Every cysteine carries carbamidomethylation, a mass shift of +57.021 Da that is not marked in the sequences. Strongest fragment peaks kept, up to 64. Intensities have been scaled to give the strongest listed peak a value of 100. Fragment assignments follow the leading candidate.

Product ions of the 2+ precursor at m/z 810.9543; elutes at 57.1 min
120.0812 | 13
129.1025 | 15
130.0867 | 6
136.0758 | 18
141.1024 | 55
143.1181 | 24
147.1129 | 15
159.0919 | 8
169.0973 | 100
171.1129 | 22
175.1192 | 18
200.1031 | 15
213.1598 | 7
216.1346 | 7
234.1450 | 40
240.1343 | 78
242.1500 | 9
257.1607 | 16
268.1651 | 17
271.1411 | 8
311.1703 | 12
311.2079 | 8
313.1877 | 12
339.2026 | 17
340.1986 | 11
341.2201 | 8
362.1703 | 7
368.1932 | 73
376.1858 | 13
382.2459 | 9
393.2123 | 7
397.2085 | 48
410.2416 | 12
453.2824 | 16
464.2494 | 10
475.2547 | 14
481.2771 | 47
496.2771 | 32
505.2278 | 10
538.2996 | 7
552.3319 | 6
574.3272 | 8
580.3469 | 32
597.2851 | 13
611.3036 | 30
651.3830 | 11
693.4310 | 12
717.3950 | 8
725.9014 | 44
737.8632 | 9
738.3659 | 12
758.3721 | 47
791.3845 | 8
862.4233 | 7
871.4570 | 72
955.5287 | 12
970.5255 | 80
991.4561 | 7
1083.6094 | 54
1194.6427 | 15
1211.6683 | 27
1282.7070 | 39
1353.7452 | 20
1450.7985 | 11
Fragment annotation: y1+ (147.1129), y2+ (234.1450), y3+ (397.2085), y4+ (496.2771), y5+ (611.3036), y6+ (758.3721), y7+ (871.4570), y8+ (970.5255), y9+ (1083.6094), y10+ (1211.6683), y11+ (1282.7070), y12+ (1353.7452), y13+ (1450.7985), y13++ (725.9014), b2+ (171.1129), b3+ (268.1651), b4+ (339.2026), b5+ (410.2416), b6+ (538.2996), b7+ (651.3830), y1-H2O+ (129.1025), y1-NH3+ (130.0867), y2-H2O+ (216.1346), y10-NH3+ (1194.6427), y13-NH3++ (717.3950), a2+ (143.1181), a4+ (311.2079), a5+ (382.2459), internal AP-CO (141.1024), internal AP (169.0973), internal AQ (200.1031), internal LV (213.1598), internal APA (240.1343), internal QL (242.1500), internal AAQ (271.1411), internal APAA (311.1703), internal AQL (313.1877), internal QLV (341.2201), internal FDV (362.1703), internal PAAQ (368.1932), internal LFD (376.1858), internal VLFD (475.2547), internal PAAQL (481.2771), internal PAAQLV (580.3469), imm. F (120.0812), imm. Y (136.0758)
Proposed peptide: VAPAAQLVLFDVYSK
Reliability: 0.99
Molecular formula: C77H121N17O21
Theoretical neutral mass: 1619.8923 Da
Bonds covered: 13 of 14
Order taken from the database: V1-A2

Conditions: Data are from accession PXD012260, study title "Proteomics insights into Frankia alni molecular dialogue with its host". The analysed material came from Frankia alni ACN14a. Sample conditions: strain: ACN14a. The peptides result from digestion with trypsin. What were the spectra measured on? Q Exactive.